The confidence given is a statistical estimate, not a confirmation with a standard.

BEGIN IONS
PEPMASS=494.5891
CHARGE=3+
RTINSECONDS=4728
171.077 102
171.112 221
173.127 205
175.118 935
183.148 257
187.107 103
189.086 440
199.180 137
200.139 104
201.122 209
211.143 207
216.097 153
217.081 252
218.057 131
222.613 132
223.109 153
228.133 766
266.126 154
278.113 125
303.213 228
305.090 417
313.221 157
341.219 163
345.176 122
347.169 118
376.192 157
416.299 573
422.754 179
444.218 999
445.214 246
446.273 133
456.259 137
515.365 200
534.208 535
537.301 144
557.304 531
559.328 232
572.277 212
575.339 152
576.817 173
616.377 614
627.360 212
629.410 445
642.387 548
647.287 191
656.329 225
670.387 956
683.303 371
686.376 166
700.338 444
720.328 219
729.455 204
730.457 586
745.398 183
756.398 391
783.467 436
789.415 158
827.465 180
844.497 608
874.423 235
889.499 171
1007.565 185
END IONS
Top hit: GLC[+57.0215]GSYNTNVIKR
Confidence: 99%
Mods: carbamidomethylation on C3
Monoisotopic mass: 1480.7456 Da
Mass error: -0.1 ppm
Matched intensity: 28%
Cleavages seen: 9 of 12
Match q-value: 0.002
Peak assignments:
y1: 175.118
y7: 844.497
y6: 730.457
y3: 416.299
y5: 629.410
int. C[+57.0215]GS: 305.090
y2: 303.213
y11(2+): 656.329
b2: 171.112
y4: 515.365
y8: 1007.565
y7-NH3: 827.465
y7(2+): 422.754
y3-NH3(2+): 200.139

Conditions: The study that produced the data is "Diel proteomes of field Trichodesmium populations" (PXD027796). Sample conditions: organism: Trichodesmium; material: colonies of mixed morphology; setting: open ocean surface, subtropical Atlantic; extract: SDS protein extract, tryptic digest. Enzyme used for proteolysis: trypsin. Spectra from Q Exactive HF.